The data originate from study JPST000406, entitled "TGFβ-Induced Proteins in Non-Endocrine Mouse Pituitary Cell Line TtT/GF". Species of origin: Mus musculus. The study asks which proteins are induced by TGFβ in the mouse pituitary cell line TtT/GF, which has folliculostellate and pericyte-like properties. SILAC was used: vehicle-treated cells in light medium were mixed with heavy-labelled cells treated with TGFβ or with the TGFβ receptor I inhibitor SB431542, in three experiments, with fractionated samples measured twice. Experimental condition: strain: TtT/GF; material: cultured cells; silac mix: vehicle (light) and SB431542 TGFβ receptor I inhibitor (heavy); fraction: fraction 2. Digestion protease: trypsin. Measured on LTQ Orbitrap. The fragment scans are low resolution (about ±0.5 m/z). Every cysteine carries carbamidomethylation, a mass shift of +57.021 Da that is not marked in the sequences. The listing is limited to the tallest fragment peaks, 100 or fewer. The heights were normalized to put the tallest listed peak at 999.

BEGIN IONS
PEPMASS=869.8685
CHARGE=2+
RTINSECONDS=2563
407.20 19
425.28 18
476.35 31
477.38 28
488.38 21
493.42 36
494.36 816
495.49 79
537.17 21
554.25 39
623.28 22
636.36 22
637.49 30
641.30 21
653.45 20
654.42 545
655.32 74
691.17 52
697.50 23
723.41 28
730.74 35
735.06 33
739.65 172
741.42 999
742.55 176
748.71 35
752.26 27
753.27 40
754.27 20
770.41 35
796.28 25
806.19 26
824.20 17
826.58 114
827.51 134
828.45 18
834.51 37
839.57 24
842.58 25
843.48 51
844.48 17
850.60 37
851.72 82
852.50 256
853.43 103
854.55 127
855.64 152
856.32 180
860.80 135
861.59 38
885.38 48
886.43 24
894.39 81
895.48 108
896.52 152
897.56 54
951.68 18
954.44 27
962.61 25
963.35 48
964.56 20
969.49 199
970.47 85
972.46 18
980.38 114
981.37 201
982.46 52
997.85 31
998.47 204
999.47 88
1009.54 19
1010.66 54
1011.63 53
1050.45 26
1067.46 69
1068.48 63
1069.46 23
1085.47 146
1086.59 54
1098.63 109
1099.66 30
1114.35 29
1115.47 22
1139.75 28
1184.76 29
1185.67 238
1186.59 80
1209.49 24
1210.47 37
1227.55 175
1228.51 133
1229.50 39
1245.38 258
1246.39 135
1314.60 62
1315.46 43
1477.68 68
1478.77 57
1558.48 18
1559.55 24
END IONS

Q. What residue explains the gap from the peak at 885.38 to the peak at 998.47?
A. Peak-to-peak difference 113.09; matches leucine or isoleucine (L/I), residue mass 113.08.

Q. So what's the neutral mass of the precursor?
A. It comes to 1737.722 Da, via (m/z − 1.00728) × 2.

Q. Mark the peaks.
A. 494.36 is y4, 654.42 is y5 +C, 741.42 is y6 +S, 854.55 is y7 +I, 969.49 is y8 +D, 1098.63 is y9 +E, 1185.67 is y10 +S, 1477.68 is y12 +YE, 739.65 is y12^2, 425.28 is b3 +FNY, 554.25 is b4 +E, 641.30 is b5 +S, 770.41 is b6 +E, 885.38 is b7 +D, 998.47 is b8 +I, 1085.47 is b9 +S, 636.36 is y5-18, 723.41 is y6-18, 623.28 is b5-18, 753.27 is b6-17, 981.37 is b8-17, 1067.46 is b9-18, 1227.55 is b10-18, 860.80 is prec-18^2, 495.49 is y4 13C, 655.32 is y5 13C, 742.55 is y6 13C, 754.27 is b6-17 13C, 886.43 is b7 13C, 970.47 is y8 13C, 982.46 is b8-17 13C, 999.47 is b8 13C, 1086.59 is b9 13C, 1099.66 is y9 13C, 1186.59 is y10 13C, 1478.77 is y12 13C

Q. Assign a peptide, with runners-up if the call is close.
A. FNYESEDISCPSER[Label:13C(6)]
Chance of being right: 99%

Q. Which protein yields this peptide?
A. Anoctamin-6 (Ano6, Q6P9J9), residues 253 to 266.

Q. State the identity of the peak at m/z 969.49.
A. m/z 969.49 corresponds to y8, i.e. the last 8 residues (DISCPSER), charge 1+.